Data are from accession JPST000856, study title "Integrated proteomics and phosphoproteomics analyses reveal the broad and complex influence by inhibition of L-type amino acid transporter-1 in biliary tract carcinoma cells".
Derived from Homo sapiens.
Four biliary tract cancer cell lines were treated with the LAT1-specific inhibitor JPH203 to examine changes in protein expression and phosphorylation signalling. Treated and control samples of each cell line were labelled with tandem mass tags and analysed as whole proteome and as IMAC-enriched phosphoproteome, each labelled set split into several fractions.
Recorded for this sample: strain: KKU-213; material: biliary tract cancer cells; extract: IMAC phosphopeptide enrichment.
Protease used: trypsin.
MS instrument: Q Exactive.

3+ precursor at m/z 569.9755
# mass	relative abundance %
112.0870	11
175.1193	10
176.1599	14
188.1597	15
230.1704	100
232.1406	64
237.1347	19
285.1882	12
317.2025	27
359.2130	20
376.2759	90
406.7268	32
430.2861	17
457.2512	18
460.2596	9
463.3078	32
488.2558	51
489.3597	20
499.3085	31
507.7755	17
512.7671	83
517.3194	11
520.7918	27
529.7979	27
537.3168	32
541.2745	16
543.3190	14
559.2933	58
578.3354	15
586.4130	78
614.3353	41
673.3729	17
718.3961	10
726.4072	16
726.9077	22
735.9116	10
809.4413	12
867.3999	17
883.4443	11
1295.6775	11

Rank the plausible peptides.
(tmt)-EEAPRET(ph)PIK(tmt)
How sure: confident, 99%
Alternative assignments: none

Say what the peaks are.
112.0870 imm. R-NH3; 230.1704 cleaved tag; 359.2130 b1+; 376.2759 y1+; 406.7268 b5++; 460.2596 a2+; 488.2558 b2+; 489.3597 y2+; 512.7671 b7-H3PO4++; 537.3168 parent-H3PO4+++; 559.2933 b3+; 586.4130 y3+

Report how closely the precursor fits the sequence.
m/z (calc) = 569.9743; error = +2.1 ppm.

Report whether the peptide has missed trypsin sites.
It contains 1, located after R5.

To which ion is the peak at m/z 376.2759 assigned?
The annotation at m/z 376.2759 is y1+, which stands for the last residue (K), charge 1+.